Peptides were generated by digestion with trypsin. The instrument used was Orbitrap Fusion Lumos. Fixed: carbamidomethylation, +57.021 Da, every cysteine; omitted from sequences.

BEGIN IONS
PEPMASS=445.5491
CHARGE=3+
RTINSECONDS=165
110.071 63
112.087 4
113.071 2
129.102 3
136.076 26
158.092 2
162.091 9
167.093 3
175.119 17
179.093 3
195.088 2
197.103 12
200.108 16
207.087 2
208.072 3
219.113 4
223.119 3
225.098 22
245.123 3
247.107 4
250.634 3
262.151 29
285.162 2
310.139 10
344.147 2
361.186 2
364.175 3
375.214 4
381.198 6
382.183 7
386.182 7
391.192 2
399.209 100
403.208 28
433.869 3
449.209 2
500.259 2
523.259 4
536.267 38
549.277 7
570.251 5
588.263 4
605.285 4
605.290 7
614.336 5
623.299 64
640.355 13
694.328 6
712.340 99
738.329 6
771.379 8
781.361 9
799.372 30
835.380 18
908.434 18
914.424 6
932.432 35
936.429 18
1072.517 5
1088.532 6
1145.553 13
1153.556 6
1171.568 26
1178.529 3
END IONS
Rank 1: DRNHNEIGHSR - weak, 60%; else DRNHNEGIHSR - very weak, 15%; else none of these - very weak, 25%
Peak assignments, taking the likeliest candidate: H immonium (110.071), R-NH3 immonium (112.087), y1-NH3+ (158.092), y1+ (175.119), y3++ (200.108), y2-NH3+ (245.123), y2+ (262.151), y5++ (285.162), b5-H2O++ (310.139), y3-H2O+ (381.198), y3-NH3+ (382.183), b3+ (386.182), y3+ (399.209), a8+ (908.434), y8-NH3+ (932.432), b8+ (936.429)